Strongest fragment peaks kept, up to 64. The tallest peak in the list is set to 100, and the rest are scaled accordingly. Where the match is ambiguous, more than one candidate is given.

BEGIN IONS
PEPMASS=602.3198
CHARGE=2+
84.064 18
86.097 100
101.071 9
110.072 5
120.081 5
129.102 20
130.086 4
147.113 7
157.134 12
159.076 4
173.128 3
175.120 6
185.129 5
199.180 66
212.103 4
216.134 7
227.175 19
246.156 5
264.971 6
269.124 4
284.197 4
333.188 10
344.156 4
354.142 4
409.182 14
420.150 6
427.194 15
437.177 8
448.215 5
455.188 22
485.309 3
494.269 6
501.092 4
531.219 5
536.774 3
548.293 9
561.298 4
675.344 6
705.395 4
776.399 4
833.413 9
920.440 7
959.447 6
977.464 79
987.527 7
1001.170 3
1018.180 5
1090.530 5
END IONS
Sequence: IIGSGTNLDSAR - 0.99
Calculated mass: 1202.6255 Da | Error: -0.4 ppm | Explained intensity: 59% | Bonds covered: 10 of 11 | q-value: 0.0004 | Stretches of unproven order: none
Fragment assignments: imm(L/I) (86.097) | int(GT) (159.076) | y1 (175.120) | a2 (199.180) | b2 (227.175) | y2 (246.156) | b3 (284.197) | y3 (333.188) | y4 (448.215) | y11-H2O^2+ (536.774) | y5 (561.298) | y6 (675.344) | y7 (776.399) | y8 (833.413) | y9 (920.440) | y10-H2O (959.447) | y10 (977.464)

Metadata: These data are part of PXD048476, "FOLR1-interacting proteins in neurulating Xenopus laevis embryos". Taxonomy: Xenopus laevis. Digestion protease: trypsin. Spectrometer: Q Exactive.